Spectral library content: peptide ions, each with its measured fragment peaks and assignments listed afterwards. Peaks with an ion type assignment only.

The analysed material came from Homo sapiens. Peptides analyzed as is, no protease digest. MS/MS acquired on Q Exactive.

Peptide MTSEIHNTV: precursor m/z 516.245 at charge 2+
[110.071,100.0] <imm(H)>, [104.053,77.6] <imm(M)>
[86.097,59.6] <imm(L/I)>, [72.081,59.4] <imm(V)>
[205.100,38.8] <a2>, [74.061,33.5] <imm(T)>
[470.235,17.4] <y4>, [233.095,14.6] <b2>
[84.045,14.2] <imm(E-H2O)>, [467.222,10.2] <internal SEIH>
[118.086,7.5] <y1>, [799.395,7.3] <y7>
[219.133,6.9] <y2>, [102.055,6.6] <imm(E)>
[201.123,5.6] <y2-H2O>, [453.209,5.2] <y4-NH3>
[215.084,5.2] <b2-H2O>, [452.224,5.0] <y4-H2O>
[583.319,3.7] <y5>, [353.157,3.5] <internal HNT>
[315.166,3.1] <y3-H2O>, [466.243,3.0] <internal IHNT>
[365.193,2.2] <internal IHN>, [900.440,2.2] <y8>
How sure: 0.99

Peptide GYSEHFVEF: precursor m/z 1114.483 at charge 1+
[110.071,100.0] <imm(H)>, [574.225,40.6] <b5>
[721.292,38.7] <b6>, [546.230,38.6] <a5>
[693.299,34.2] <a6>, [354.140,16.6] <internal SEH>
[820.361,11.1] <b7>, [703.280,9.6] <b6-H2O>
[792.369,9.1] <a7>, [136.076,8.7] <imm(Y)>
[414.177,8.0] <internal EHF>, [384.202,7.5] <internal HFV>
[336.130,7.4] <internal SEH-H2O>, [501.209,7.0] <internal SEHF>
[556.214,6.8] <b5-H2O>, [513.246,6.5] <internal EHFV>
[277.118,6.2] <y2-H2O>, [193.097,6.0] <a2>
[308.124,5.0] <b3>, [221.092,4.8] <b2>
[120.081,4.8] <imm(F)>, [678.320,4.3] <y5>
[419.155,2.6] <b4-H2O>, [396.165,2.6] <internal EHF-H2O>
[84.045,2.5] <imm(E-H2O)>, [362.133,2.2] <internal YSE-H2O>
[102.055,2.2] <imm(E)>, [166.086,2.0] <y1>
[802.350,1.9] <b7-H2O>, [380.144,1.9] <internal YSE>
[437.167,1.9] <b4>, [660.313,1.5] <y5-H2O>
[517.205,1.5] <internal YSEH>
How sure: 0.99

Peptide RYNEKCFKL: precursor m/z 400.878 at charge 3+
[84.081,100.0] <imm(K-NH3)>, [86.097,76.7] <imm(L/I)>
[136.075,42.3] <imm(Y)>, [132.102,23.4] <y1>
[120.081,22.2] <imm(F)>, [913.429,19.9] <a7>
[535.262,18.9] <b8 2+>, [434.215,16.0] <b3>
[102.055,14.6] <imm(E)>, [563.256,14.2] <b4>
[794.364,12.5] <b6>, [320.171,11.9] <b2>
[84.045,9.8] <imm(E-H2O)>, [303.144,7.9] <b2-NH3>
[260.196,7.5] <y2>, [691.350,6.3] <b5>
[87.055,5.5] <imm(N)>, [941.438,5.3] <b7>
[776.353,4.9] <b6-H2O>, [406.219,3.7] <a3>
[546.229,3.7] <b4-NH3>, [510.274,3.5] <y4>
[114.091,3.4] <y1-H2O>, [1200.624,3.3] <precursor>
[292.175,2.8] <a2>, [243.171,2.5] <y2-NH3>
[417.187,2.5] <b3-NH3>, [101.108,1.9] <imm(K)>
How sure: 0.99

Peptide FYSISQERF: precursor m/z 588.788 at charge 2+
[120.080,100.0] <imm(F)>, [136.075,91.2] <imm(Y)>
[866.433,74.1] <y7>, [283.143,63.9] <a2>
[666.317,30.3] <y5>, [86.097,17.2] <imm(L/I)>
[311.137,14.0] <b2>, [779.403,13.9] <y6>
[173.128,12.5] <internal SI-CO>, [380.158,11.5] <b3-H2O>
[1029.500,8.6] <y8>, [322.186,5.6] <y2>
[398.169,5.4] <b3>, [579.284,5.2] <y4>
[201.122,4.0] <internal SI>, [84.045,3.4] <imm(E-H2O)>
[216.097,3.4] <internal SQ>, [451.227,2.5] <y3>
[251.103,2.4] <internal YS>, [649.289,2.1] <y5-NH3>
[848.420,1.8] <y7-H2O>, [849.412,1.7] <y7-NH3>
[166.085,1.7] <y1>, [345.139,1.6] <internal SQE>
[223.107,1.5] <internal YS-CO>, [102.055,1.3] <imm(E)>
[101.071,1.3] <imm(Q)>, [1011.484,1.1] <b8>
[112.086,1.1] <imm(R-NH3)>, [562.258,1.0] <y4-NH3>
How sure: 0.99

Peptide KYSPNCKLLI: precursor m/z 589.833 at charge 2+
[84.081,100.0] <imm(K-NH3)>, [86.097,86.1] <imm(L/I)>
[136.075,40.5] <imm(Y)>, [916.471,12.8] <b8-H2O>
[934.477,10.1] <b8>, [443.206,9.0] <internal PNCK>
[245.185,8.8] <y2>, [821.392,7.8] <b7>
[132.101,7.7] <y1>, [1019.571,7.4] <a9>
[292.165,7.0] <b2>, [669.372,6.5] <internal PNCKLL>
[101.107,5.8] <a1>, [906.486,5.8] <a8>
[556.289,5.4] <internal PNCKL>, [379.197,5.4] <b3>
[87.055,5.0] <imm(N)>, [315.112,4.4] <internal PNC>
[274.154,4.2] <b2-H2O>, [227.175,3.6] <y2-H2O>
[275.139,3.3] <b2-NH3>, [693.294,3.2] <b6>
[402.141,2.7] <internal SPNC>, [1047.553,2.5] <b9>
[800.470,2.4] <y7>
How sure: 0.99

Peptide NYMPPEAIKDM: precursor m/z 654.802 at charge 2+
[250.117,100.0] <a2>, [136.075,79.7] <imm(Y)>
[900.446,71.7] <y8>, [278.113,42.5] <b2>
[104.053,37.6] <imm(M)>, [395.191,26.5] <internal PPEA>
[508.277,24.7] <internal PPEAI>, [409.152,23.5] <b3>
[803.390,20.4] <y7>, [393.178,13.8] <y3>
[298.138,12.5] <internal PEA>, [324.154,10.7] <internal PPE>
[411.221,10.6] <internal PEAI>, [261.086,7.4] <b2-NH3>
[392.124,6.0] <b3-NH3>, [1031.486,4.4] <y9>
[577.301,4.1] <y5>, [391.143,3.7] <b3-H2O>
[265.084,2.9] <y2>, [882.443,2.8] <y8-H2O>
[506.264,2.7] <y4>
How sure: 0.99